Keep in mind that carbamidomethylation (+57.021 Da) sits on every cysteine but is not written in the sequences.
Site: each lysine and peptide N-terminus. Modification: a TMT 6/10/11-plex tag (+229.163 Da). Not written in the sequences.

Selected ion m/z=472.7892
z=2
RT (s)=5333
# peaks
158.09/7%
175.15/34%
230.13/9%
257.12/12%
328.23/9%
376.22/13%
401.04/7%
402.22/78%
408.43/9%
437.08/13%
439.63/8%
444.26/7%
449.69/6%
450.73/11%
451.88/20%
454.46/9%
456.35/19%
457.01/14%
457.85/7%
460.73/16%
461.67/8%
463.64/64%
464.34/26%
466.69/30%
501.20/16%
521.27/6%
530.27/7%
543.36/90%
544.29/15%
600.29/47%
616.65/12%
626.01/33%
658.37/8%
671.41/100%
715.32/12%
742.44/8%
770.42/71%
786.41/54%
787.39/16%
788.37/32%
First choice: GDVVAVR 0.99
Modifications: only the fixed ones
Calculated monoisotopic mass: 943.5654 Da
Share of listed intensity explained: 59%
Backbone bonds with an ion: 6 of 6
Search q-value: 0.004
Residues the ladder does not order: none
What each peak is: 175.15 -> y1 | 444.26 -> y4 | 543.36 -> y5 | 658.37 -> y6 | 402.22 -> b2 | 501.20 -> b3 | 600.29 -> b4 | 671.41 -> b5 | 770.42 -> b6 | 158.09 -> y1-NH3 | 257.12 -> y2-NH3 | 328.23 -> y3-NH3 | 742.44 -> a6 | 463.64 -> p-H2O²⁺ | 544.29 -> y5 iso1

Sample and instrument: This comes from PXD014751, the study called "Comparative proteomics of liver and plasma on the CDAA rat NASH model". Derived from Rattus norvegicus. Recorded for this sample: strain: Han Wistar (RjHan:WI); time: 12 weeks on diet; diet: CDAA and CSAA animals mixed in one TMT plex. Protease: trypsin. Which instrument and fragmentation? Orbitrap Fusion Lumos and CID. Fragments were measured at unit resolution, so match them within 0.5 m/z.